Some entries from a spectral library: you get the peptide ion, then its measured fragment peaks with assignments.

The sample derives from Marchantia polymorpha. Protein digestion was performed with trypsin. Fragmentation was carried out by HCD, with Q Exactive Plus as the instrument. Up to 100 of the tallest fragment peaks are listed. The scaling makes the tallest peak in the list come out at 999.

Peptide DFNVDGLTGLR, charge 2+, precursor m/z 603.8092
m/z 102.055 intensiteit 24, m/z 104.946 intensiteit 17, m/z 120.081 intensiteit 185 <F immonium>, m/z 129.102 intensiteit 17, m/z 130.065 intensiteit 49, m/z 130.086 intensiteit 23, m/z 131.081 intensiteit 16 <int. TG-CO>, m/z 136.075 intensiteit 301,
m/z 141.101 intensiteit 14, m/z 143.118 intensiteit 16 <int. GL-CO>, m/z 147.113 intensiteit 39, m/z 158.092 intensiteit 18 <y1-NH3>, m/z 159.076 intensiteit 27 <int. TG>, m/z 159.091 intensiteit 35, m/z 169.097 intensiteit 78, m/z 171.113 intensiteit 15 <int. GL>,
m/z 173.092 intensiteit 37, m/z 175.086 intensiteit 49, m/z 175.118 intensiteit 101 <y1>, m/z 186.108 intensiteit 15, m/z 186.123 intensiteit 202 <int. NV-CO>, m/z 187.107 intensiteit 87 <int. VD-CO>, m/z 199.107 intensiteit 16, m/z 200.139 intensiteit 13,
m/z 214.118 intensiteit 63 <int. NV>, m/z 215.102 intensiteit 106 <int. VD>, m/z 217.097 intensiteit 35, m/z 227.101 intensiteit 24, m/z 235.107 intensiteit 913 <a2>, m/z 245.092 intensiteit 21 <b2-H2O>, m/z 246.180 intensiteit 18, m/z 251.101 intensiteit 20,
m/z 257.092 intensiteit 13, m/z 258.145 intensiteit 18, m/z 262.118 intensiteit 50 <int. FN>, m/z 263.102 intensiteit 335 <b2>, m/z 272.160 intensiteit 23 <int. GLT>, m/z 273.158 intensiteit 22, m/z 274.118 intensiteit 13, m/z 279.097 intensiteit 19,
m/z 286.138 intensiteit 13 <int. DGL>, m/z 288.201 intensiteit 18 <y2>, m/z 290.112 intensiteit 13, m/z 299.138 intensiteit 35, m/z 316.165 intensiteit 22, m/z 318.181 intensiteit 115, m/z 327.132 intensiteit 13, m/z 328.195 intensiteit 20 <y3-NH3>,
m/z 329.145 intensiteit 22 <int. NVD>, m/z 332.123 intensiteit 17, m/z 344.158 intensiteit 13, m/z 345.224 intensiteit 93 <y3>, m/z 349.148 intensiteit 25 <a3>, m/z 359.135 intensiteit 47 <b3-H2O>, m/z 377.096 intensiteit 17, m/z 377.145 intensiteit 326 <b3>,
m/z 378.158 intensiteit 25, m/z 379.168 intensiteit 13, m/z 387.195 intensiteit 17, m/z 393.248 intensiteit 17, m/z 394.251 intensiteit 18, m/z 416.261 intensiteit 15, m/z 429.248 intensiteit 20 <y4-NH3>, m/z 431.189 intensiteit 32,
m/z 445.207 intensiteit 16, m/z 446.271 intensiteit 163 <y4>, m/z 448.215 intensiteit 37 <a4>, m/z 476.212 intensiteit 44 <b4>, m/z 480.283 intensiteit 37, m/z 487.300 intensiteit 12, m/z 551.285 intensiteit 12, m/z 559.355 intensiteit 46 <y5>,
m/z 574.207 intensiteit 16, m/z 593.364 intensiteit 31, m/z 601.345 intensiteit 23, m/z 616.272 intensiteit 15, m/z 616.376 intensiteit 565 <y6>, m/z 616.481 intensiteit 15, m/z 628.339 intensiteit 13, m/z 629.338 intensiteit 23,
m/z 664.403 intensiteit 73, m/z 665.405 intensiteit 83, m/z 713.390 intensiteit 35 <y7-H2O>, m/z 714.376 intensiteit 14 <y7-NH3>, m/z 731.403 intensiteit 999 <y7>, m/z 731.512 intensiteit 17, m/z 741.389 intensiteit 16, m/z 812.452 intensiteit 18,
m/z 827.466 intensiteit 37, m/z 828.468 intensiteit 87, m/z 829.458 intensiteit 39, m/z 830.470 intensiteit 356 <y8>, m/z 840.457 intensiteit 36, m/z 927.489 intensiteit 97 <y9-NH3>, m/z 944.514 intensiteit 290 <y9>, m/z 955.468 intensiteit 13,
m/z 991.529 intensiteit 90, m/z 1101.551 intensiteit 26, m/z 1102.547 intensiteit 61, m/z 1106.555 intensiteit 56
Confidence in the match: high, 99%

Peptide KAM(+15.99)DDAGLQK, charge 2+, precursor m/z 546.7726
m/z 101.071 intensiteit 222 <Q immonium>, m/z 101.108 intensiteit 112 <a1>, m/z 102.055 intensiteit 59, m/z 104.071 intensiteit 90, m/z 110.071 intensiteit 65, m/z 112.087 intensiteit 71, m/z 117.066 intensiteit 90, m/z 122.081 intensiteit 233,
m/z 127.050 intensiteit 92, m/z 128.070 intensiteit 68, m/z 129.102 intensiteit 999 <y1-H2O>, m/z 130.086 intensiteit 264 <y1-NH3>, m/z 139.072 intensiteit 121, m/z 145.060 intensiteit 84, m/z 147.113 intensiteit 537 <y1>, m/z 155.092 intensiteit 82,
m/z 156.076 intensiteit 56, m/z 158.092 intensiteit 70, m/z 159.099 intensiteit 72, m/z 175.119 intensiteit 279, m/z 183.112 intensiteit 90 <b2-NH3>, m/z 184.072 intensiteit 70, m/z 200.138 intensiteit 99 <b2>, m/z 204.133 intensiteit 76,
m/z 211.106 intensiteit 79, m/z 214.082 intensiteit 68, m/z 226.117 intensiteit 56, m/z 234.147 intensiteit 52, m/z 240.133 intensiteit 116, m/z 241.092 intensiteit 65, m/z 242.149 intensiteit 120 <int. AGL>, m/z 244.156 intensiteit 48,
m/z 246.117 intensiteit 58, m/z 257.159 intensiteit 125 <y2-H2O>, m/z 258.145 intensiteit 282 <y2-NH3>, m/z 258.167 intensiteit 65, m/z 259.102 intensiteit 104, m/z 271.105 intensiteit 55, m/z 275.170 intensiteit 120 <y2>, m/z 284.128 intensiteit 53,
m/z 289.160 intensiteit 213, m/z 304.206 intensiteit 58, m/z 305.180 intensiteit 52, m/z 343.224 intensiteit 54, m/z 383.149 intensiteit 56, m/z 418.194 intensiteit 71, m/z 438.137 intensiteit 53, m/z 445.277 intensiteit 47 <y4>,
m/z 465.722 intensiteit 63, m/z 486.263 intensiteit 61, m/z 489.276 intensiteit 100, m/z 504.779 intensiteit 47, m/z 506.254 intensiteit 117, m/z 514.772 intensiteit 676 <prec-CH4SO²⁺>, m/z 516.312 intensiteit 133 <y5>, m/z 519.743 intensiteit 53,
m/z 525.248 intensiteit 109, m/z 528.328 intensiteit 78, m/z 528.757 intensiteit 91, m/z 529.257 intensiteit 217, m/z 537.752 intensiteit 163, m/z 538.258 intensiteit 392 <prec-NH3²⁺>, m/z 577.228 intensiteit 85 <b5>, m/z 603.319 intensiteit 386,
m/z 631.330 intensiteit 101 <y6>, m/z 690.353 intensiteit 378, m/z 691.347 intensiteit 96, m/z 705.281 intensiteit 238 <b7>, m/z 746.354 intensiteit 77 <y7>, m/z 754.372 intensiteit 118 <b8-CH4SO>, m/z 777.381 intensiteit 236, m/z 818.373 intensiteit 242 <b8>,
m/z 819.360 intensiteit 65, m/z 829.393 intensiteit 90, m/z 834.394 intensiteit 189, m/z 891.404 intensiteit 69, m/z 893.400 intensiteit 96 <y8>, m/z 900.435 intensiteit 194 <y9-CH4SO>, m/z 901.427 intensiteit 53, m/z 937.475 intensiteit 75,
m/z 946.425 intensiteit 119 <b9>, m/z 947.394 intensiteit 67, m/z 948.439 intensiteit 115, m/z 964.434 intensiteit 287 <y9>, m/z 1079.961 intensiteit 54
Confidence in the match: high, 99%